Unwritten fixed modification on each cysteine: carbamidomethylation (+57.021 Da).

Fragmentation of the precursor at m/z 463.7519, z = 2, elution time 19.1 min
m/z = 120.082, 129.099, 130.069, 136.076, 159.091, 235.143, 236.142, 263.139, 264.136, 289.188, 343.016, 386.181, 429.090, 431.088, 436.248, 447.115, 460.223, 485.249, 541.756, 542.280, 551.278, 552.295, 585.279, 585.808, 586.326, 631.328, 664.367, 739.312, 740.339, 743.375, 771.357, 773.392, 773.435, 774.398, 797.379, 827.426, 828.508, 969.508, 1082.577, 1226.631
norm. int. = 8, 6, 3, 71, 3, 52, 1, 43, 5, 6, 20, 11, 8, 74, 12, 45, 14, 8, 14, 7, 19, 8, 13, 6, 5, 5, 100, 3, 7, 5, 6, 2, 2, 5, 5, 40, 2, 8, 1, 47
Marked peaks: 289.188 y3; 436.248 y4; 551.278 y5; 664.367 y6; 827.426 y7; 263.139 b2; 235.143 a2; 120.082 imm. F; 136.076 imm. Y
Proposed peptides: {"VYIDFAAK": "confident, 99%"}
Chemical formula: C45H67N9O12
Calculated monoisotopic mass: 925.4909 Da
Error: -1.8 ppm
Share of listed intensity explained: 50%
Bond coverage: 5 of 7
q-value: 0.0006
Order not shown by the fragments: A6-K8

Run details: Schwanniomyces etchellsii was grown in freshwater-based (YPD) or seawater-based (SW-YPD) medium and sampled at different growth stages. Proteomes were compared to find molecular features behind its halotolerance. The sample: organism: Schwanniomyces etchellsii; strain: CECT 11406; material: yeast cells. The sample was digested using trypsin. Acquired on TripleTOF 6600+.